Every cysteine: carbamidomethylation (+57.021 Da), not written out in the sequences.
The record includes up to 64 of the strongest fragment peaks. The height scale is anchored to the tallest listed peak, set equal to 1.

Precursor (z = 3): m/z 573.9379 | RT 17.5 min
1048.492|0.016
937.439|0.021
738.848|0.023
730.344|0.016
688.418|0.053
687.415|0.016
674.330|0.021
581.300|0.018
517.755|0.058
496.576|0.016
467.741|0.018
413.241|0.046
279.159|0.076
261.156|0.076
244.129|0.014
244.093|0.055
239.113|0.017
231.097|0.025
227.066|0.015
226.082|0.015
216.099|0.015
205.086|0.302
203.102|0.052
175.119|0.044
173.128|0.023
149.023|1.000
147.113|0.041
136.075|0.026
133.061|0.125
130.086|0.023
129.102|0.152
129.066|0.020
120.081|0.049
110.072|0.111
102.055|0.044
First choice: DQEDALNQRYPENK
ID confidence: probable
Alternatives: nothing close
Calculated monoisotopic mass: 1718.7860 Da
Share of listed intensity explained: 22%
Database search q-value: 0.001
Protein: Terminal uridylyltransferase 7 (TUT7, Q5VYS8)
Species: Homo sapiens
Observed mass: 1718.792 Da
Order not fixed by the main ion series: D1-Q2, D4-A5, L6-N7, Q8-Y10, P11-E12
Assignments: 129.102 y1-H2O | 261.156 y2 | 244.093 b2 | 102.055 imm(E) | 147.113 y1 | 136.075 imm(Y) | 738.848 y12++ | 130.086 y1-NH3 | 674.330 y11++ | 581.300 y9++ | 467.741 y7++ | 730.344 y12-NH3++ | 226.082 b2-H2O | 216.099 a2 | 227.066 b2-NH3 | 244.129 y4++

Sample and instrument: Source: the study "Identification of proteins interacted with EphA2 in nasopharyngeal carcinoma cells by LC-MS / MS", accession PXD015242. The sample was sourced from Homo sapiens. Sample details: strain: 5-8F nasopharyngeal carcinoma cell line; material: cell lysate; health: nasopharyngeal carcinoma; extract: anti-EphA2 co-immunoprecipitate, SDS-PAGE in-gel tryptic digest. Digestion was done with trypsin. The spectra come from Q Exactive, and fragmentation was by HCD.